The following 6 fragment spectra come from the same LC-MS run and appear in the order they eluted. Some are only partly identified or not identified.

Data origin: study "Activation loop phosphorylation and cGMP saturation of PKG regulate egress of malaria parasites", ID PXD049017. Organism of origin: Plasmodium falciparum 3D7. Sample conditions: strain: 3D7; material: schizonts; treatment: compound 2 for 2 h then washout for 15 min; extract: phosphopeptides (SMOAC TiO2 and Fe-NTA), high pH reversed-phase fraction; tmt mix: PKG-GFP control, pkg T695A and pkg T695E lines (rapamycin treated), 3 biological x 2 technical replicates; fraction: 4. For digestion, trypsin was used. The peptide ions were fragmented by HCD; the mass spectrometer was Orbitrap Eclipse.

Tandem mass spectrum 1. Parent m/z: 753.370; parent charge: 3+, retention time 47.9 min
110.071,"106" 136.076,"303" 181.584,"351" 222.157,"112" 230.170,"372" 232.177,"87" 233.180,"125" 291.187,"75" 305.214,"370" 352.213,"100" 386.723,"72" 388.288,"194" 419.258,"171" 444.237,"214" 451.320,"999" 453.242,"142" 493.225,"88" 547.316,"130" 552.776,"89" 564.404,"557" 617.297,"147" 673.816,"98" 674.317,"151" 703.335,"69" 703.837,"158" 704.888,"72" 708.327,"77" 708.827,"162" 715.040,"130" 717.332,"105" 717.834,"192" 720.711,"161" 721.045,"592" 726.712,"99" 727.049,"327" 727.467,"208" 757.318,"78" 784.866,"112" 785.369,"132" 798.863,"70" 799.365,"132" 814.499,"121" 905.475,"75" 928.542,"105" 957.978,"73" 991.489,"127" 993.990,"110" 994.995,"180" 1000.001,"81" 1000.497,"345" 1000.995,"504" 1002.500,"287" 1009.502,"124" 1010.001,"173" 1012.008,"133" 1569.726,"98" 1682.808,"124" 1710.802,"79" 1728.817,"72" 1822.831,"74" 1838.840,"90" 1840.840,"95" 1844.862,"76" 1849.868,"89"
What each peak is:
  451.320 y1 +K[+304.2071]
  564.404 y2 +L
  727.467 y3 +Y
  814.499 y4 +S
  928.542 y5 +N
  419.258 b1 +[+304.2071]-N
  547.316 b2 +Q
  352.213 b3 2+ +R
  493.225 b5 2+ +S[+79.9663]D
  1822.831 y12-NH3
  386.723 b4-H3PO4 2+
  444.237 b5-H3PO4 2+
  673.816 b9-H3PO4 2+
  717.332 b10-H3PO4 2+
  757.318 b10-H2O 2+
  798.863 b11-H3PO4 2+
  720.711 p-H3PO4 3+
  136.076 imm. Y
  305.214 intact tag
  674.317 b9-H3PO4 2+ iso1
  799.365 b11-H3PO4 2+ iso1
Proposed sequence: [+304.2071]-NQRS[+79.9663]DSEENSYLK[+304.2071]
Estimated confidence: 85%
Other candidates: [+304.2071]-NQRSDS[+79.9663]EENSYLK[+304.2071], 15%
Too few site-determining ions to place the modification firmly.
PTMs: a TMTpro tag on the N-terminus, phosphorylation on S4 and a TMTpro tag on K13; Taxon: Plasmodium falciparum

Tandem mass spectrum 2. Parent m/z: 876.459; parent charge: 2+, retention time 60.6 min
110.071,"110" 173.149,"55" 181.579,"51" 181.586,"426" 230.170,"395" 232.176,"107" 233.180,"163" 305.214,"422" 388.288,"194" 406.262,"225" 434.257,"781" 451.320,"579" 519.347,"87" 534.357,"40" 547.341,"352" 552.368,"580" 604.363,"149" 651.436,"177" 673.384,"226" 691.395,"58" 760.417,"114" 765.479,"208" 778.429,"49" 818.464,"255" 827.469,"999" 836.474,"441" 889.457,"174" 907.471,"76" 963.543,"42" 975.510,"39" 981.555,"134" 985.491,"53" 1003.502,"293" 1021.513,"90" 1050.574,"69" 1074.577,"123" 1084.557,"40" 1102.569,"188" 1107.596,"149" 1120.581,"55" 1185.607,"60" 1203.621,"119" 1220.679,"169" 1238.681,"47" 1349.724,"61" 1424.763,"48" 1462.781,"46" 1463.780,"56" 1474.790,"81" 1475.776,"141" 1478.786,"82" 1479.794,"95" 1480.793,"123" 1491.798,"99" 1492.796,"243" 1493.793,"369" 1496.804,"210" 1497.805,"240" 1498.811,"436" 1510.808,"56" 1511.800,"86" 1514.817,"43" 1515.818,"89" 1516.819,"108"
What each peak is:
  451.320 y1 +K[+304.2071]
  552.368 y2 +T
  651.436 y3 +V
  765.479 y4 +N
  434.257 b1 +[+304.2071]-E
  547.341 b2 +L
  604.363 b3 +G
  691.395 b4 +S
  534.357 y2-H2O
  963.543 y6-H3PO4
  1050.574 y7-H3PO4
  1107.596 y8-H3PO4
  1220.679 y9-H3PO4
  673.384 b4-H2O
  760.417 b5-H3PO4
  889.457 b6-H3PO4
  1003.502 b7-H3PO4
  1102.569 b8-H3PO4
  1203.621 b9-H3PO4
  406.262 a1
  519.347 a2
  827.469 p-H3PO4 2+
  305.214 intact tag
Proposed sequence: [+304.2071]-ELGSS[+79.9663]ENVTK[+304.2071]
Estimated confidence: 65%
Other candidates: [+304.2071]-ELGS[+79.9663]SENVTK[+304.2071], 30%
Too few site-determining ions to place the modification firmly.
Taxon: Plasmodium falciparum

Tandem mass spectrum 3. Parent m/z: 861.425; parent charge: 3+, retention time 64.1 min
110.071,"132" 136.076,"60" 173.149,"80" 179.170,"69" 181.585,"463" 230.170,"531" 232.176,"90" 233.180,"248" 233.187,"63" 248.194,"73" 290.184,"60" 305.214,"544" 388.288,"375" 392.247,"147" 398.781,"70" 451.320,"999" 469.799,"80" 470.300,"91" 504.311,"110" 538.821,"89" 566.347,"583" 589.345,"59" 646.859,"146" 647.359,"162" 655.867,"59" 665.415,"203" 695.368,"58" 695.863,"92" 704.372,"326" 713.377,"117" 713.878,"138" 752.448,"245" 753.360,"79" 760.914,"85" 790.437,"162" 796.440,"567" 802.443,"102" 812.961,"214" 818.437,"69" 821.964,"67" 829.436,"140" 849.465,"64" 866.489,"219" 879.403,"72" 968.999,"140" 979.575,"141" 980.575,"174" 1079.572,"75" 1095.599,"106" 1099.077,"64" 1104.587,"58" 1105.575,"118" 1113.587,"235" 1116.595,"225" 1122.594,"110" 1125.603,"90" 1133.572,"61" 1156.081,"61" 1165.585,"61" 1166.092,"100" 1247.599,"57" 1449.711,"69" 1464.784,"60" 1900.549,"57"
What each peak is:
  451.320 y1 +K[+304.2071]
  566.347 y2 +D
  665.415 y3 +V
  752.448 y4 +S
  866.489 y5 +N
  979.575 y6 +I
  392.247 b1 +[+304.2071]-S
  469.799 b3 2+ +K[+304.2071]N
  849.465 y5-NH3
  504.311 b4-H3PO4 2+
  753.360 b8-H3PO4 2+
  305.214 intact tag
  470.300 b3 2+ iso1
  980.575 y6 iso1
Proposed sequence: [+304.2071]-SK[+304.2071]NS[+79.9663]S[+79.9663]TDDINSVDK[+304.2071]
Estimated confidence: 65%
Other candidates: [+304.2071]-SK[+304.2071]NS[+79.9663]ST[+79.9663]DDINSVDK[+304.2071], 35%
Too few site-determining ions to place the modification firmly.
Taxon: Plasmodium falciparum

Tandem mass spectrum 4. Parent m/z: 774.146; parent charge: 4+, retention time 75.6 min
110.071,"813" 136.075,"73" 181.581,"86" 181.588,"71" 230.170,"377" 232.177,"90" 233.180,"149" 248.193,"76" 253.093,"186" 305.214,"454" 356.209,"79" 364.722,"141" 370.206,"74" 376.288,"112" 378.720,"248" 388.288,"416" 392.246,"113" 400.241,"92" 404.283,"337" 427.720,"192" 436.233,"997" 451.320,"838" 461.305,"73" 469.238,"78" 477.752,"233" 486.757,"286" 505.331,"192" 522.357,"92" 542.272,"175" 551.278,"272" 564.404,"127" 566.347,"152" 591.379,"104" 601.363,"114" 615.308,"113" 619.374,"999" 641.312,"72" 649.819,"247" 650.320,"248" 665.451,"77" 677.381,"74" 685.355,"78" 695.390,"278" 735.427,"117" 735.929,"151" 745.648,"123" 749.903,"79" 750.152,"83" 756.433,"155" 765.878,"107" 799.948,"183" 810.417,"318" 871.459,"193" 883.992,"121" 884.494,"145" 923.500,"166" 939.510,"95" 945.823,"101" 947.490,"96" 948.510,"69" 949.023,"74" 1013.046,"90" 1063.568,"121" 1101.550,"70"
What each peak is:
  451.320 y1 +K[+304.2071]
  566.347 y2 +D
  695.390 y3 +E
  810.417 y4 +D
  923.500 y5 +L
  735.427 y7 2+ +NK[+304.2071]
  799.948 y8 2+ +E
  404.283 b1 +[+304.2071]-V
  505.331 b2 +T
  619.374 b3 +N
  756.433 b4 +H
  378.720 b4 2+
  871.459 b5 +D
  436.233 b5 2+
  486.757 b6 2+ +T
  1101.550 b7 +E
  551.278 b7 2+
  615.308 b8 2+ +Q
  677.381 y3-H2O
  883.992 y10-H3PO4 2+
  601.363 b3-H2O
  370.206 b4-NH3 2+
  427.720 b5-NH3 2+
  477.752 b6-H2O 2+
  542.272 b7-H2O 2+
  649.819 b9-H3PO4 2+
  376.288 a1
  591.379 a3
  253.093 internal HD
  110.071 imm. H
  305.214 intact tag
  650.320 b9-H3PO4 2+ iso1
  735.929 y7 2+ iso1
  884.494 y10-H3PO4 2+ iso1
Proposed sequence: [+304.2071]-VTNHDTEQS[+79.9663]VENK[+304.2071]LDEDK[+304.2071]
Estimated confidence: 99%
PTMs: a TMTpro tag on the N-terminus, phosphorylation on S9, a TMTpro tag on K13 and a TMTpro tag on K18; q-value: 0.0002; Taxon: Plasmodium falciparum

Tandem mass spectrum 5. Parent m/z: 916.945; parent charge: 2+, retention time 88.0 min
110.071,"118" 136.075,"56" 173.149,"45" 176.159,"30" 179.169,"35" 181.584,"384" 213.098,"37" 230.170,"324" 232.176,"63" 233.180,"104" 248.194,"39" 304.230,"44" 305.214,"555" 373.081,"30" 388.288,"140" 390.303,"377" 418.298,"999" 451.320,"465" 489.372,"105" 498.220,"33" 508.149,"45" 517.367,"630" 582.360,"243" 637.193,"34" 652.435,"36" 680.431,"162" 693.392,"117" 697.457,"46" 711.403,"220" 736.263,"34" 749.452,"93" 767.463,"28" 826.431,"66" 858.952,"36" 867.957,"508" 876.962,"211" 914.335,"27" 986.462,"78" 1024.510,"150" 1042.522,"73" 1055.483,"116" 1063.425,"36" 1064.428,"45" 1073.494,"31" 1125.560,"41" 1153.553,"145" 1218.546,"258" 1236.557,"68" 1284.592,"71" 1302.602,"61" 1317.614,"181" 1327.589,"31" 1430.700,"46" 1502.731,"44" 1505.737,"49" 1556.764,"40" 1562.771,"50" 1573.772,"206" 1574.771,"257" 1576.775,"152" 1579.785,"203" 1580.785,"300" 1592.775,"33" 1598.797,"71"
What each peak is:
  451.320 y1 +K[+304.2071]
  582.360 y2 +M
  711.403 y3 +E
  826.431 y4 +D
  986.462 y5 +C[+57.0215]
  418.298 b1 +[+304.2071]-L
  517.367 b2 +V
  680.431 b3 +Y
  693.392 y3-H2O
  1055.483 y6-H3PO4
  1218.546 y7-H3PO4
  1317.614 y8-H3PO4
  749.452 b4-H3PO4
  1024.510 b6-H3PO4
  1153.553 b7-H3PO4
  1284.592 b8-H3PO4
  390.303 a1
  489.372 a2
  652.435 a3
  867.957 p-H3PO4 2+
  136.075 imm. Y
  305.214 intact tag
Proposed sequence: [+304.2071]-LVYS[+79.9663]C[+57.0215]DEMK[+304.2071]
Estimated confidence: 99%
PTMs: a TMTpro tag on the N-terminus, phosphorylation on S4, carbamidomethylation on C5 and a TMTpro tag on K9; Taxon: Plasmodium falciparum

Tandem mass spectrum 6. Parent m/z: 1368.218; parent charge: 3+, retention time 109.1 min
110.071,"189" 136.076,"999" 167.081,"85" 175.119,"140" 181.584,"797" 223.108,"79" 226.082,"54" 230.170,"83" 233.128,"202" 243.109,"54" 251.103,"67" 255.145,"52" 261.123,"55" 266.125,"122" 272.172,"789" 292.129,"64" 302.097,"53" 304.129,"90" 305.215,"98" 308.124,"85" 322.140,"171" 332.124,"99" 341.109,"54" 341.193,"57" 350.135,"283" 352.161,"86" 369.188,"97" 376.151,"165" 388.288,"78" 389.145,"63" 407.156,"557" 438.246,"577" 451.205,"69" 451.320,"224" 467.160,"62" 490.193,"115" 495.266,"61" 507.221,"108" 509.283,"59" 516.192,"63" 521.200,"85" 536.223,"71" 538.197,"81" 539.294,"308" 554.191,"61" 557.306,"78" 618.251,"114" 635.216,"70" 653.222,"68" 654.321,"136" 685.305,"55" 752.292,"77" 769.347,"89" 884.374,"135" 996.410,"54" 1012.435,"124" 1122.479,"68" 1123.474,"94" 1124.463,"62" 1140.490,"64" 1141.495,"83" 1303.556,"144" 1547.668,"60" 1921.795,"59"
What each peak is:
  175.119 y1 +R
  272.172 y2 +P
  536.223 y4 +PS[+79.9663]
  350.135 b3 +[+42.0106]-GSY
  407.156 b4 +G
  538.197 b5 +M
  653.222 b6 +D
  752.292 b7 +V
  255.145 y2-NH3
  341.193 y3-H3PO4
  438.246 y4-H3PO4
  539.294 y5-H3PO4
  654.321 y6-H3PO4
  769.347 y7-H3PO4
  884.374 y8-H3PO4
  1012.435 y9-H3PO4
  1140.490 y10-H3PO4
  1303.556 y11-H3PO4
  332.124 b3-H2O
  389.145 b4-H2O
  635.216 b6-H2O
  322.140 a3
  223.108 internal SY-CO
  233.128 internal PY-CO
  243.109 internal NQ
  251.103 internal SY
  261.123 internal PY
  266.125 internal HQ
  292.129 internal QY
  302.097 internal DDA
  308.124 internal SYG
  376.151 internal PYD
  451.205 internal HQGQ
  467.160 internal YGMD
  490.193 internal PYDN
  521.200 internal YDNQ
  618.251 internal PYDNQ
  110.071 imm. H
  136.076 imm. Y
  1141.495 y10-H3PO4 iso1
Proposed sequence: [+42.0106]-GSYGMDVDDAYLHQGQYAAPYDNQYQQDDDTPS[+79.9663]PR
Estimated confidence: 99%
PTMs: acetylation on the N-terminus and phosphorylation on S33; Taxon: Plasmodium falciparum